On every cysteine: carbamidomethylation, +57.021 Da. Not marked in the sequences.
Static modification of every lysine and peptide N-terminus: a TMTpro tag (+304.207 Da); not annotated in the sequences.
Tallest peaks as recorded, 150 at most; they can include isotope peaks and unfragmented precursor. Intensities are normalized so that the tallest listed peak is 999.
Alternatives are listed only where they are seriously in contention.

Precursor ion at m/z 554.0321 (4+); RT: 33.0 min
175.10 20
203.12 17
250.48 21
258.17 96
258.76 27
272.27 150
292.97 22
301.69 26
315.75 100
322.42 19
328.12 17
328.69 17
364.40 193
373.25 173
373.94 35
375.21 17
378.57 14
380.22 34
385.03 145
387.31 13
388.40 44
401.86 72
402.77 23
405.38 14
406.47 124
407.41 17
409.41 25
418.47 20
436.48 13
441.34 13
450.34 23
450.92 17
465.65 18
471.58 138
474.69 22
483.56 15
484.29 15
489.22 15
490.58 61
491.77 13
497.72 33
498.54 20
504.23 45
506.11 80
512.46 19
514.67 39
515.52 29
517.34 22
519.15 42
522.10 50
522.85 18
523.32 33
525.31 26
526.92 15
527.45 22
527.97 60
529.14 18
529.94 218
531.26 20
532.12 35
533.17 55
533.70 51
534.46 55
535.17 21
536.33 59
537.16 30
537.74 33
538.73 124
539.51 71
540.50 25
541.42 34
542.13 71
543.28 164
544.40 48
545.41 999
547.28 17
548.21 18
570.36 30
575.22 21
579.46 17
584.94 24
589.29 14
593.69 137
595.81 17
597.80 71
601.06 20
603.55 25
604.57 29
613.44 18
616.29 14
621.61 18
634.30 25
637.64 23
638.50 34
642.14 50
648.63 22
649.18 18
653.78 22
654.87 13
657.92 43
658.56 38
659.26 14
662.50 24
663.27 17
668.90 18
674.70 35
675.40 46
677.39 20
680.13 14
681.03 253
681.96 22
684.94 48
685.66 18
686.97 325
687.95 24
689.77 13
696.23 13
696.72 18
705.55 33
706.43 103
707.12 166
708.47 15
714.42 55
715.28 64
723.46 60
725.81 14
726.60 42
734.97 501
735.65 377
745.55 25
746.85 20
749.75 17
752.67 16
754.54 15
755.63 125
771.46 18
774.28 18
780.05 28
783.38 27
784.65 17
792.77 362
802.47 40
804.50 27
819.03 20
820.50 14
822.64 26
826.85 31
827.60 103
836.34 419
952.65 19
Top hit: THSDGPEQCELVQRPR - near certain
Molecular formula: C85[13C]7H150N28[15N]2O31S; Theoretical neutral mass: 2212.0980 Da; Backbone bonds with an ion: 9 of 15; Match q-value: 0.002; Protein's organism: Mus musculus; Measured neutral mass: 2212.099 Da; Peptide ends: one end was not made by the enzyme; Order not shown by the fragments: P6-E7, Q8-E10, L11-R14
Peak identities: {"175.10": "y1", "272.27": "y2", "315.75": "b3(2+)", "373.25": "b4(2+)", "385.03": "y6(2+)", "406.47": "b1", "407.41": "b1 isotope", "471.58": "y11(3+)", "543.28": "b2", "544.40": "b2 isotope", "593.69": "y9(2+)", "706.43": "y11(2+)", "734.97": "y12(2+)", "745.55": "b4", "792.77": "y13(2+)", "802.47": "b5", "836.34": "y14(2+)"}

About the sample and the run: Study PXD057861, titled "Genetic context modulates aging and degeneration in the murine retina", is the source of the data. The analysed material came from Mus musculus. Peptides were produced with trypsin as the protease. Instrument and fragmentation method: Orbitrap Eclipse, CID. Fragment tolerance: 0.5 m/z.